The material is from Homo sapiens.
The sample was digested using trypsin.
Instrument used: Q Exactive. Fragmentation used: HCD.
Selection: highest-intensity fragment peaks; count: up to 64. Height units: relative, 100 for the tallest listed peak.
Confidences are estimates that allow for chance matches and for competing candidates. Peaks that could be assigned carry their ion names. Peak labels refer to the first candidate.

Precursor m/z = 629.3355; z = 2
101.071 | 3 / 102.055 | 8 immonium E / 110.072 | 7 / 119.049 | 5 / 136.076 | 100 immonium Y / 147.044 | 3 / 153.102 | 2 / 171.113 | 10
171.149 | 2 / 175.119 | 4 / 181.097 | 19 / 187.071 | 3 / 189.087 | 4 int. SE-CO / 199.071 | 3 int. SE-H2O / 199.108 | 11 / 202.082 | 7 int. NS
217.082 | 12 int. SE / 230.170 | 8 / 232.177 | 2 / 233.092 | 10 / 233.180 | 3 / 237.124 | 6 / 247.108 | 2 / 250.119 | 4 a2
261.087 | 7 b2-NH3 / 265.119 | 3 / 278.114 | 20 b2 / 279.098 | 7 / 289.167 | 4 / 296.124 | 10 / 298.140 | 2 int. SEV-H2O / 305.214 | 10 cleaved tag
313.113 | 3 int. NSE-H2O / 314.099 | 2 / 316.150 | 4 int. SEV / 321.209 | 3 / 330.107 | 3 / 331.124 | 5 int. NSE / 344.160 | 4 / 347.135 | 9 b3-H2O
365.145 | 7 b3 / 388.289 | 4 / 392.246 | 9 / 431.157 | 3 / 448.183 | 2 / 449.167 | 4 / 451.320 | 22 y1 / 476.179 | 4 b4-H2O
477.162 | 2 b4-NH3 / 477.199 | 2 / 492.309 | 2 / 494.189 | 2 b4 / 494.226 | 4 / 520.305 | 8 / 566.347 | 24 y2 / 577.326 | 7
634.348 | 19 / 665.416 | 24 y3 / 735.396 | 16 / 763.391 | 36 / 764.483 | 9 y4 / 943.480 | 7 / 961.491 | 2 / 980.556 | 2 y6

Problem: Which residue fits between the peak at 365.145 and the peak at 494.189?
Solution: The distance between the peaks is 129.044, which fits the residue mass of glutamate (E), 129.043.

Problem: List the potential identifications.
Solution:
#1 YNSEVVDK[+304.2071]	99%

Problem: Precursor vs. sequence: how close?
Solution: Theoretical m/z = 629.3359, thus error = -0.7 ppm.